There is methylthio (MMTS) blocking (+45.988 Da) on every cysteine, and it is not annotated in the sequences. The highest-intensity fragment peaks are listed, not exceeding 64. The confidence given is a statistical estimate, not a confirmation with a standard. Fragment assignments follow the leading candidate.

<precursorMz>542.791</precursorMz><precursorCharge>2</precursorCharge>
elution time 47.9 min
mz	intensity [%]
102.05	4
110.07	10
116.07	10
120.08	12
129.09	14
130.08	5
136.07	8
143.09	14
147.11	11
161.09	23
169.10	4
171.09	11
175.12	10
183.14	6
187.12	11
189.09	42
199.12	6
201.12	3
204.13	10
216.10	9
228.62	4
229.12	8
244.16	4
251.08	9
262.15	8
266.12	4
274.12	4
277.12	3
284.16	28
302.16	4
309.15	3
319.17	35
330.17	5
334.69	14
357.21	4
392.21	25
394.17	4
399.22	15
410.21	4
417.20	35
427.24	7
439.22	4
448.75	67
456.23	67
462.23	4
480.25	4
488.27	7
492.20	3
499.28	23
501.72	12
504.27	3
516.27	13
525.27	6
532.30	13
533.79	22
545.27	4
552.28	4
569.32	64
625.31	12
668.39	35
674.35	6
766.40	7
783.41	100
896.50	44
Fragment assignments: 110.07 [imm H]; 161.09 [a2+]; 175.12 [y1+]; 189.09 [b2+]; 229.12 [int(ID)]; 262.15 [y2+]; 284.16 [b3-H2O+]; 319.17 [y3+]; 330.17 [int(TID)]; 334.69 [y6++]; 392.21 [y7++]; 417.20 [b4+]; 448.75 [y8++]; 456.23 [y4+]; 488.27 [a5+]; 499.28 [y9++]; 516.27 [b5+]; 533.79 [p-H2O++]; 552.28 [y5-NH3+]; 569.32 [y5+]; 668.39 [y6+]; 766.40 [b7+]; 783.41 [y7+]; 896.50 [y8+]
Matches:
#1 STIDVLHGSR (prob. 99%)
Chemical formula: C45H77N15O16
Monoisotopic mass: 1083.5673 Da
Intensity explained: 71%
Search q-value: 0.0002
Residues whose order the peaks leave open: none

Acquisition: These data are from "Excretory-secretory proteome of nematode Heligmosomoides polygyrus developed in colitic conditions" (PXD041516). Species sampled: Heligmosomoides polygyrus bakeri. Conditions of this sample: material: excretory-secretory products; time: L4 stage (6 days post infection). The proteins were cleaved with trypsin. The spectra were recorded on LTQ Orbitrap Elite.